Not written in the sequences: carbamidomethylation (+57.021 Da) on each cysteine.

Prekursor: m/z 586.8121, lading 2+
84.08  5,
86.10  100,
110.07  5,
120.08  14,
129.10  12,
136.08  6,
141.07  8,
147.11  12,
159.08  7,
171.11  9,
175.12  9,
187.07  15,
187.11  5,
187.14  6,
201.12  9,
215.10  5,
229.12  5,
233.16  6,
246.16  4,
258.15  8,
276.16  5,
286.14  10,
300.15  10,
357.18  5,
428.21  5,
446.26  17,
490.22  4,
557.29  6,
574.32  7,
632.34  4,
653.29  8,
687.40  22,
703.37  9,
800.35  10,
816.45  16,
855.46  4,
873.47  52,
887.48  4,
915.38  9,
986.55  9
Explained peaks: y1 +K = 147.11, y2 +E = 276.16, y4 +GL = 446.26, y5 +Q = 574.32, y6 +L = 687.40, y7 +E = 816.45, y8 +G = 873.47, y9 +L = 986.55, b2 +AD = 187.07, b3 +L = 300.15, b4 +G = 357.18, y1-18 = 129.10, y2-18 = 258.15, y5-17 = 557.29, y8-18 = 855.46, a2 = 159.08, int(LG) = 171.11, int(DL-28) = 201.12, int(DL) = 229.12, int(DLG) = 286.14, int(GELQ) = 428.21, immonium K-17 = 84.08, immonium L/I = 86.10
Top candidate: ADLGELQGLEK [confident]
Modified residues: none | Molecular formula: C50H85N13O19 | Calculated monoisotopic mass: 1171.6085 Da | Matched intensity: 75% | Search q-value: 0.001 | Neutral mass: 1171.610 Da

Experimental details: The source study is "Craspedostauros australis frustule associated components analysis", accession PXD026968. The origin of the sample is Craspedostauros australis. Sample details: material: frustule (cell wall) extract. The digestion used trypsin. The mass spectrometer used for acquisition was Q Exactive HF.